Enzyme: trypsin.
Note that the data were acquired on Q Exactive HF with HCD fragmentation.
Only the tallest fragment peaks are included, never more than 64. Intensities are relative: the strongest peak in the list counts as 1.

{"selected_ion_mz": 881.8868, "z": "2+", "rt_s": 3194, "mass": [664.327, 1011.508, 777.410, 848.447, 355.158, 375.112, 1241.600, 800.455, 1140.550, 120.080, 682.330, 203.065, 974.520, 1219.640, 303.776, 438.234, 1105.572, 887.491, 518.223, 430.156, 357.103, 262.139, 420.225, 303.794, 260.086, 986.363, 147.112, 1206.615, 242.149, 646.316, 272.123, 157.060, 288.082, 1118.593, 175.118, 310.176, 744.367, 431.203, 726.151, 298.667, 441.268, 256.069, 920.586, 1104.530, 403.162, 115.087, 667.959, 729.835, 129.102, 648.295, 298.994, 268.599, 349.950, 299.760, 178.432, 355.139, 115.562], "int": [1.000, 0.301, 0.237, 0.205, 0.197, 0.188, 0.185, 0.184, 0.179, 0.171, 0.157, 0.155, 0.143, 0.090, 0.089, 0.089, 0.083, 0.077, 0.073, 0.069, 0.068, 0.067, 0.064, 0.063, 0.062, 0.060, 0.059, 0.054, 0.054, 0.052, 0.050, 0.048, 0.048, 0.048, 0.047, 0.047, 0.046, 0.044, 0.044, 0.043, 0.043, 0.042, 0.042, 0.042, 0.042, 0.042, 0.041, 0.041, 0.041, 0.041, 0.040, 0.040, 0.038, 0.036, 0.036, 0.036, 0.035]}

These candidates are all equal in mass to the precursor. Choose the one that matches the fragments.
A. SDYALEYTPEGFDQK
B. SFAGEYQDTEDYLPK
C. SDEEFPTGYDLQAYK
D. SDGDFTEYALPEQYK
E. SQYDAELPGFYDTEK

(D)
Count the b and y ions that match: 2 for A, 1 for B, 3 for C, 13 for D and 1 for E.

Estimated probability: 99%
Fragment matches: imm(F) 120.080 | y_1-H2O 129.102 | y_1 147.112 | b_2 203.065 | b_3 260.086 | int DGD 288.082 | y_2 310.176 | int PEQ 355.158 | b_4-H2O 357.103 | b_4 375.112 | y_3-H2O 420.225 | y_3 438.234 | int PEQY 518.223 | y_5-H2O 646.316 | y_5 664.327 | y_6 777.410 | y_7 848.447 | b_9 986.363 | y_8 1011.508 | y_9 1140.550 | y_10 1241.600